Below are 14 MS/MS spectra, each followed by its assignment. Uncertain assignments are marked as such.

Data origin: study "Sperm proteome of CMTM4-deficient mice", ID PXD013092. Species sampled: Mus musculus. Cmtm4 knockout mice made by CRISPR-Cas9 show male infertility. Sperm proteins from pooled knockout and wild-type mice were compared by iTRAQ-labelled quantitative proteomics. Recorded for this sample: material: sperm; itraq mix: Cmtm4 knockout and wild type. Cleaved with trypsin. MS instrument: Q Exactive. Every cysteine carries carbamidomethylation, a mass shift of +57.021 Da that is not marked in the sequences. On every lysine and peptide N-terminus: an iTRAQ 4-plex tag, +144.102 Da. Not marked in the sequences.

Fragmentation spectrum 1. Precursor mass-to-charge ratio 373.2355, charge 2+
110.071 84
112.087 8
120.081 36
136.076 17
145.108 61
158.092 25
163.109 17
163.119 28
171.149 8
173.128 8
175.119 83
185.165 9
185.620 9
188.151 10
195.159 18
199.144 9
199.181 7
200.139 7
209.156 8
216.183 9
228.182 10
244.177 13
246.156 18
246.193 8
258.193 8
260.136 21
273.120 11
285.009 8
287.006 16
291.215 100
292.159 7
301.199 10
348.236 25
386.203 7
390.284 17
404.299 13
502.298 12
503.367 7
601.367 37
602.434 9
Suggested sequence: not identified

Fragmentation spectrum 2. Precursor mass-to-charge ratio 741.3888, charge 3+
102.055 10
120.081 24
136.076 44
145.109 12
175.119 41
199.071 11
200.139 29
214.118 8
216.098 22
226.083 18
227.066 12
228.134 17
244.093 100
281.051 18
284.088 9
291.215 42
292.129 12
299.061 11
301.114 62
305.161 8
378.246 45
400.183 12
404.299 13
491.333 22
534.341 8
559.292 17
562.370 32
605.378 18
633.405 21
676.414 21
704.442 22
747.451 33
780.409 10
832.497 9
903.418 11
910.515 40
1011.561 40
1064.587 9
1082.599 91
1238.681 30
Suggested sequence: unidentified

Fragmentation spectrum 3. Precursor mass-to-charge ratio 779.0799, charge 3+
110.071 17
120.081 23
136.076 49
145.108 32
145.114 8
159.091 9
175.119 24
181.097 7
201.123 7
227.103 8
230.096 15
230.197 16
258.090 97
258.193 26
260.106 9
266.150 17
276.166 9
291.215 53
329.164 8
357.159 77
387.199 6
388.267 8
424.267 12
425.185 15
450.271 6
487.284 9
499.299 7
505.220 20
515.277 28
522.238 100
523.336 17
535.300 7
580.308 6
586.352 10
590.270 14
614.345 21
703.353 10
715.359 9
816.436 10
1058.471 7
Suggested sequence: no peptide assigned

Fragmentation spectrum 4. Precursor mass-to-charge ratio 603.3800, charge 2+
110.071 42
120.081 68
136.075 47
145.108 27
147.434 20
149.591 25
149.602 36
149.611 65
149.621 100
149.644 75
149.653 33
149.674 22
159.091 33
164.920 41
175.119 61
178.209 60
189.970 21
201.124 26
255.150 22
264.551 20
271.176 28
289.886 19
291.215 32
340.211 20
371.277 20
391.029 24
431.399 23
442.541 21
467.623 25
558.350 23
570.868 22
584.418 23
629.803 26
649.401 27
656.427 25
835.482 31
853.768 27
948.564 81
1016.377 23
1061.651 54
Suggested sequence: LLWVYVIR
Confidence: 0.85
Calculated mass: 1204.7454 Da
Cleavages seen: 5 of 7
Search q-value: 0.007
Taxon: Mus musculus
Fragment assignments:
mz,ion
136.075,immonium Y
145.108,intact tag
159.091,immonium W
175.119,y1
271.176,y2-NH3
371.277,b2
649.401,y5
656.427,b4
835.482,y6
948.564,y7

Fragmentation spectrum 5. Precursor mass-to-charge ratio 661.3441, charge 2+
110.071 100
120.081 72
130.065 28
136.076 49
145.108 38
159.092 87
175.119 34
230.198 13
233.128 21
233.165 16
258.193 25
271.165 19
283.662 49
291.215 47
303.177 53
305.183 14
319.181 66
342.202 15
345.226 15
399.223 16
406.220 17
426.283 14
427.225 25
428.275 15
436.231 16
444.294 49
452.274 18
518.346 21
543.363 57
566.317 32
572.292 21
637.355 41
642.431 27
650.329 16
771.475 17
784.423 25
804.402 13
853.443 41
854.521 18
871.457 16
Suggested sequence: no confident match

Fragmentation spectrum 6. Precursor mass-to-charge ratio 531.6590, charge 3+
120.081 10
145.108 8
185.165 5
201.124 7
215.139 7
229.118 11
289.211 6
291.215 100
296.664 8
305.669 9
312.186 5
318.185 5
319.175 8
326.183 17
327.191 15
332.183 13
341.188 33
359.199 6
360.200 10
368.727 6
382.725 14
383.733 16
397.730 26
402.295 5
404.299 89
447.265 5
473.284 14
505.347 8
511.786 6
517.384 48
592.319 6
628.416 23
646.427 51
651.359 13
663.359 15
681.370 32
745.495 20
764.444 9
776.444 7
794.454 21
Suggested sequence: no peptide assigned

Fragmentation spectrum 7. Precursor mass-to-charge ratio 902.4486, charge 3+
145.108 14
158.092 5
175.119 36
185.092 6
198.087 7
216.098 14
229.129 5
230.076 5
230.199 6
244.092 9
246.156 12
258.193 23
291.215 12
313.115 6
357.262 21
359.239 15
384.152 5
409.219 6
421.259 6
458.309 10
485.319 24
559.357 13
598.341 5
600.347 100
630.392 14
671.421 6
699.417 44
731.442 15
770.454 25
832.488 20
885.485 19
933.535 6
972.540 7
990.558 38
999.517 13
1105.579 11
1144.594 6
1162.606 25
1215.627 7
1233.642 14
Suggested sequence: not identified

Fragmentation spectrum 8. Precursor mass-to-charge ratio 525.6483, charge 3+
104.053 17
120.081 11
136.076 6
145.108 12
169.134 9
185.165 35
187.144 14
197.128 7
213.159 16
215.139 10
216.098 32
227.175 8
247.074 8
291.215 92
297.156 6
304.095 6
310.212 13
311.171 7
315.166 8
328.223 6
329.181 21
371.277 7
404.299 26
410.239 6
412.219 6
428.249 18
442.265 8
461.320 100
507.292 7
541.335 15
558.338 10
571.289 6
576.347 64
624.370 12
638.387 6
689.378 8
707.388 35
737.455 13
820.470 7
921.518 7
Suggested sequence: no peptide assigned

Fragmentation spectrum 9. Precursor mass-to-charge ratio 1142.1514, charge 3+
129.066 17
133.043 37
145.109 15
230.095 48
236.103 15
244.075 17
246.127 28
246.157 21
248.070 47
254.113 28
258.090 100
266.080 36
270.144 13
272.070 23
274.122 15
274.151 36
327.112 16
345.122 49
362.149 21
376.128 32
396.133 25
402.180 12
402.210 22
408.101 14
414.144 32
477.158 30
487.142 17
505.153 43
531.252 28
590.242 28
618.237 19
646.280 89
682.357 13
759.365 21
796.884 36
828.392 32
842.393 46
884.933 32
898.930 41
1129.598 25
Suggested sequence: no confident match

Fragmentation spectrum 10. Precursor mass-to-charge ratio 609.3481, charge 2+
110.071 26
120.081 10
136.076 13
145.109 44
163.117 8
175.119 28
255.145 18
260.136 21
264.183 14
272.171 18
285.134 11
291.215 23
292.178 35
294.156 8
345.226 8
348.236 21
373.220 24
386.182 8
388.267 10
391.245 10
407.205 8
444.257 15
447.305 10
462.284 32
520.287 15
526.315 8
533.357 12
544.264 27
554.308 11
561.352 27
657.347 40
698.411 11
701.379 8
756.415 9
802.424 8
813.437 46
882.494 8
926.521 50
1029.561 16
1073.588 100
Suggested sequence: none found

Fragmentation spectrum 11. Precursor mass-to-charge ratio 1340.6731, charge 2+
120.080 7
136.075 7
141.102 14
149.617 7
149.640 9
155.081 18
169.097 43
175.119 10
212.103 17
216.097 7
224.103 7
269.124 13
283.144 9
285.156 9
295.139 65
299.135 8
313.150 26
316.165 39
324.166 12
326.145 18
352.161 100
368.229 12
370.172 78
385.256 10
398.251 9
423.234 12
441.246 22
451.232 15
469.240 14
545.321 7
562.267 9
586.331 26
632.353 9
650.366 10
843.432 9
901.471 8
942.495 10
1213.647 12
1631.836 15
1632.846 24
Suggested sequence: not identified

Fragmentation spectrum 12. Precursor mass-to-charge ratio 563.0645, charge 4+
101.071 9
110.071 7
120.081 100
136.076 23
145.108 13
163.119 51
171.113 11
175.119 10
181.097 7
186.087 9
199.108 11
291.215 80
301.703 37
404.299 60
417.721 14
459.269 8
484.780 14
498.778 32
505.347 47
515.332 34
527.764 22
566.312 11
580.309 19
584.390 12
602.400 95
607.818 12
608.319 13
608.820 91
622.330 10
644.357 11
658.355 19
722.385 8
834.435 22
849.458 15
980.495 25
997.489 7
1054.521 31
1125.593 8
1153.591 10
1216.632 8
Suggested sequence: no peptide assigned

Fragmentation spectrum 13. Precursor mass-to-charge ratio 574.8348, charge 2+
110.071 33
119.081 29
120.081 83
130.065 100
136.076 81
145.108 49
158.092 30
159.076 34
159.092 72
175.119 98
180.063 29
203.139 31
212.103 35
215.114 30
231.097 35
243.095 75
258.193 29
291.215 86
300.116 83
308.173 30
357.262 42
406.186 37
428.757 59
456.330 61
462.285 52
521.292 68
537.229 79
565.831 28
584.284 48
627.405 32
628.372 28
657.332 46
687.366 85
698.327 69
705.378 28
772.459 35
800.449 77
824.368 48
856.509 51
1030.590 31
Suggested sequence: no reliable match

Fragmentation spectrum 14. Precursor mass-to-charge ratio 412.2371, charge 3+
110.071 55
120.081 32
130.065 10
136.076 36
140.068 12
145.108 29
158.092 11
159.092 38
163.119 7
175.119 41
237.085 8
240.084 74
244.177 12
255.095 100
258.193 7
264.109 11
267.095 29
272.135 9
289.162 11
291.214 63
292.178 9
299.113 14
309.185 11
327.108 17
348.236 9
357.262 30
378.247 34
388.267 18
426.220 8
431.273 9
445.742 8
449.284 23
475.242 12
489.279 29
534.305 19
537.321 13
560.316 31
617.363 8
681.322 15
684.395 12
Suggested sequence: unassigned